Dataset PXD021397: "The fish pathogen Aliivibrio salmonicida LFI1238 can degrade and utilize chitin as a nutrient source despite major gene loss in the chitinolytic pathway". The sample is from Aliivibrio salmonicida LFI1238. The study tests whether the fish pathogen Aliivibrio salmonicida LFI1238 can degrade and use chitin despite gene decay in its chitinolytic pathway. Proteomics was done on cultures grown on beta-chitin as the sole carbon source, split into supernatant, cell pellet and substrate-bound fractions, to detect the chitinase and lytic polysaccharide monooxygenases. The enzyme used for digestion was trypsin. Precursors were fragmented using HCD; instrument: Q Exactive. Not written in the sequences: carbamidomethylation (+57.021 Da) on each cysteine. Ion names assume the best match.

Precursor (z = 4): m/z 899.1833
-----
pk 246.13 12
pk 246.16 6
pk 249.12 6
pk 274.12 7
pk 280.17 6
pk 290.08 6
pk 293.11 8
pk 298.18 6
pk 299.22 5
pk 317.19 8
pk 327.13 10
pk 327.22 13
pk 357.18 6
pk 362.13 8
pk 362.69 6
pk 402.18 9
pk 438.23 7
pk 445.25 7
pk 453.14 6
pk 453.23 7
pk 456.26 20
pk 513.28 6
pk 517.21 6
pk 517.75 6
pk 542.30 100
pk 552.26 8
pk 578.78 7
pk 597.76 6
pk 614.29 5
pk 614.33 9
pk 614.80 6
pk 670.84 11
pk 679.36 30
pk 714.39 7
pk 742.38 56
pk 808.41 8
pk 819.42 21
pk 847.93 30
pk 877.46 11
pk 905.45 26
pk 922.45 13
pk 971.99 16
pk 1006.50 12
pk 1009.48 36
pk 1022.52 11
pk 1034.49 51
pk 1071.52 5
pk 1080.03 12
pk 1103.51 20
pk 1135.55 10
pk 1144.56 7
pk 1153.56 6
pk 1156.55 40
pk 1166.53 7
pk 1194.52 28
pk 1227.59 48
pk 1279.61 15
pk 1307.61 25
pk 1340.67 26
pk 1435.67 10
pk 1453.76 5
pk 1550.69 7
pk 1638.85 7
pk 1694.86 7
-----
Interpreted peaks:
246.16 → y2 +AR
317.19 → y3 +A
445.25 → y5 +GA
542.30 → y6 +P
679.36 → y7 +H
808.41 → y8 +E
922.45 → y9 +N
1009.48 → y10 +S
1156.55 → y11 +F
578.78 → y11^2+
1227.59 → y12 +A
614.29 → y12^2+
1340.67 → y13 +L
670.84 → y13^2+
1453.76 → y14 +L
819.42 → y16^2+ +PS
1694.86 → y17 +G
847.93 → y17^2+
971.99 → y19^2+ +FT
1022.52 → y20^2+ +T
1080.03 → y21^2+ +D
327.22 → b3 +RAV
456.26 → b4 +E
513.28 → b5 +G
614.33 → b6 +T
742.38 → b7 +Q
905.45 → b8 +Y
453.23 → b8^2+
1034.49 → b9 +E
517.75 → b9^2+
1194.52 → b10 +C
597.76 → b10^2+
1307.61 → b11 +L
1435.67 → b12 +Q
1550.69 → b13 +D
1071.52 → y21-NH3^2+
1135.55 → y22-NH3^2+
362.69 → b7-H2O^2+
299.22 → a3
714.39 → a7
877.46 → a8
1006.50 → a9
1166.53 → a10
1279.61 → a11
246.13 → CL-CO internal
249.12 → TF internal
274.12 → CL internal
280.17 → PSL-H2O internal
290.08 → EC internal
293.11 → YE internal
298.18 → PSL internal
357.18 → LQD internal
402.18 → CLQ internal
453.14 → YEC internal
517.21 → CLQD internal
Call: RAVEGTQYECLQDTFTGPSLLAFSNEHPGAAAR, almost certain
Molecular formula: C155H237N45O52S | Precursor mass error: +1.0 ppm | Matched intensity: 92% | Cleavages seen: 26 of 32 | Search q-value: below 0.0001 | Protein: Large ribosomal subunit protein uL10 (rplJ, B6ENR5) | Residues: 62-94 | Organism: Aliivibrio salmonicida | Neutral mass: 3592.704 Da | Order taken from the database: R1-V3, F15-T16, P18-S19, G29-A30, A32-R33